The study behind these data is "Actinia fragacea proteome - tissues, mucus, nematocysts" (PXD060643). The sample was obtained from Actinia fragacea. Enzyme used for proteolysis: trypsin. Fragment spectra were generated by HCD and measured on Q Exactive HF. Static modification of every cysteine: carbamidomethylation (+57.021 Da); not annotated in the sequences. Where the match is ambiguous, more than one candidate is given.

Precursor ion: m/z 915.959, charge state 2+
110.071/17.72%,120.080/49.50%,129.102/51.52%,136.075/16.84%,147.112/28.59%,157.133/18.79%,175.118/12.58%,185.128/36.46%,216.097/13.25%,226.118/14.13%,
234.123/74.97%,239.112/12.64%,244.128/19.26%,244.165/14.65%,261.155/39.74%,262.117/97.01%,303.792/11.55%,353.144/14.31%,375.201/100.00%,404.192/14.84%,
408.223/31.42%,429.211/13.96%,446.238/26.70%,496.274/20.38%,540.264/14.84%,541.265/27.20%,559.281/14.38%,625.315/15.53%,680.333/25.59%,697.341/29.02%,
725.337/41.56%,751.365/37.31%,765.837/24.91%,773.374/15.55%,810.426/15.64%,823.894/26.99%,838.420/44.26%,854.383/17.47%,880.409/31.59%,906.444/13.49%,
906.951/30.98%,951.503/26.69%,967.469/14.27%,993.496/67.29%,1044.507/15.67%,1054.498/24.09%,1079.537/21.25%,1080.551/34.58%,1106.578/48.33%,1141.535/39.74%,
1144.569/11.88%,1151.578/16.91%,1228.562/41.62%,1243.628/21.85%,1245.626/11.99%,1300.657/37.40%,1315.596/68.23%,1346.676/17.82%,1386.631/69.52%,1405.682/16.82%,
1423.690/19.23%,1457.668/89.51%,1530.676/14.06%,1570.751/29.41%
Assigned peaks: 110.071 (imm(H)), 120.080 (imm(F)), 129.102 (y1-18), 147.112 (y1), 157.133 (a2), 185.128 (b2), 216.097 (int TN), 234.123 (int FN-28), 244.128 (y2-17), 261.155 (y2), 262.117 (int FN), 408.223 (y3), 680.333 (y7), 697.341 (a7), 725.337 (b7), 751.365 (y8), 773.374 (y15^2), 810.426 (a8), 823.894 (y16^2), 838.420 (b8), 880.409 (y9), 906.951 (prec-18^2), 951.503 (b9), 993.496 (y10), 1080.551 (b10), 1106.578 (y11), 1151.578 (b11), 1243.628 (y12), 1300.657 (y13), 1405.682 (b15-18), 1423.690 (b15), 1570.751 (b16)
Rank 1: ALTNMGHILEAGGSAFNK, confident
Modifications: none; Formula: C79H127N23O25S; Monoisotopic mass: 1829.9094 Da; Explained intensity: 57%; Order taken from the database: A1-L2, N4-M5, G12-A15